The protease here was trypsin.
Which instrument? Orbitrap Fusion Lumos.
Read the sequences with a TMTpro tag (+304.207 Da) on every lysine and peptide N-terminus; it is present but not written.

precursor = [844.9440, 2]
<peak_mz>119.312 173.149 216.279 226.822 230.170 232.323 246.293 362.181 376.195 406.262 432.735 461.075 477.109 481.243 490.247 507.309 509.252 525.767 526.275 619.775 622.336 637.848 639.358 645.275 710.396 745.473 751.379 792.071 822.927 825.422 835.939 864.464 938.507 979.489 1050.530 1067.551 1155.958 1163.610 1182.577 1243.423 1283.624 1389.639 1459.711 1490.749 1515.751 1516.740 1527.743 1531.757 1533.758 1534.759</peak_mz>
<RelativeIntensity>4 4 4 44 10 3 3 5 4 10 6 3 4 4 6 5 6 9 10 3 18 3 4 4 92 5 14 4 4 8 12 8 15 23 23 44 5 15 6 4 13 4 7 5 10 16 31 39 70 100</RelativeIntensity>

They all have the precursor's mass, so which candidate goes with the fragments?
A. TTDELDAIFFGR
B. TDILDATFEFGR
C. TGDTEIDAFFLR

The answer is TTDELDAIFFGR, option A. Count the b and y ions that match: 16 for A, 2 for B and 2 for C.

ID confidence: 0.99
Peak assignments:
| m/z | ion |
|---|---|
| 526.275 | y4 |
| 639.358 | y5 +I |
| 710.396 | y6 +A |
| 825.422 | y7 +D |
| 938.507 | y8 +L |
| 1067.551 | y9 +E |
| 1182.577 | y10 +D |
| 1283.624 | y11 +T |
| 406.262 | b1 +T |
| 507.309 | b2 +T |
| 622.336 | b3 +D |
| 751.379 | b4 +E |
| 864.464 | b5 +L |
| 979.489 | b6 +D |
| 1050.530 | b7 +A |
| 1163.610 | b8 +I |
| 362.181 | y3-NH3 |
| 509.252 | y4-NH3 |
| 525.767 | y9-NH3(2+) |
| 835.939 | precursor-H2O(2+) |